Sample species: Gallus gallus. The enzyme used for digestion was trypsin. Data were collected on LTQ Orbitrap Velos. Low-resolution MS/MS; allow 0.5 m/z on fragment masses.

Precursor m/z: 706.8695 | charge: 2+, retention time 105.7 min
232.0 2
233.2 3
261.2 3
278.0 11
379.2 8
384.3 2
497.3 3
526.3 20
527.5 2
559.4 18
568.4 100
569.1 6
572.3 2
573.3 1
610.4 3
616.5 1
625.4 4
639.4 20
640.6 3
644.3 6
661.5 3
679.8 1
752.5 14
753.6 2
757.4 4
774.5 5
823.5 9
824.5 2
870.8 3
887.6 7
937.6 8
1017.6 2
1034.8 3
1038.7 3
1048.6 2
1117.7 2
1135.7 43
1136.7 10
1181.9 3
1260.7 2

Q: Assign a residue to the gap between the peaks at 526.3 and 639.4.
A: Here the gap is 113.1, a match for leucine or isoleucine (L/I) with its residue mass of 113.1.

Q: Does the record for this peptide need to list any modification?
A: None to report.

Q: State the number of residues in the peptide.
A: Its length is 12 residues.

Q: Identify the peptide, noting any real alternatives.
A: YNPTNAILFFGR
ID confidence: 0.99

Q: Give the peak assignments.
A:
m/z 379.2: y3
m/z 526.3: y4
m/z 639.4: y5
m/z 752.5: y6
m/z 823.5: y7
m/z 937.6: y8
m/z 1038.7: y9
m/z 1135.7: y10
m/z 568.4: y10²⁺
m/z 625.4: y11²⁺
m/z 278.0: b2
m/z 661.5: b6
m/z 774.5: b7
m/z 887.6: b8
m/z 1034.8: b9
m/z 1181.9: b10
m/z 1117.7: y10-H2O
m/z 559.4: y10-H2O²⁺
m/z 261.2: b2-NH3
m/z 644.3: b6-NH3
m/z 757.4: b7-NH3
m/z 1017.6: b9-NH3
m/z 527.5: y4 isotope
m/z 640.6: y5 isotope
m/z 753.6: y6 isotope
m/z 824.5: y7 isotope
m/z 1136.7: y10 isotope

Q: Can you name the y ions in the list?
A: y3, y4, y5, y6, y7, y8, y9, y10 and y11.

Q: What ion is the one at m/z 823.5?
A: m/z 823.5 is due to y7, that is, the last 7 residues (AILFFGR), charge 1+.

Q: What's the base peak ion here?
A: What appears at m/z 568.4 is y10²⁺, namely the last 10 residues (PTNAILFFGR), charge 2+.

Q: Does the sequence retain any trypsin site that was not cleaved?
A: No.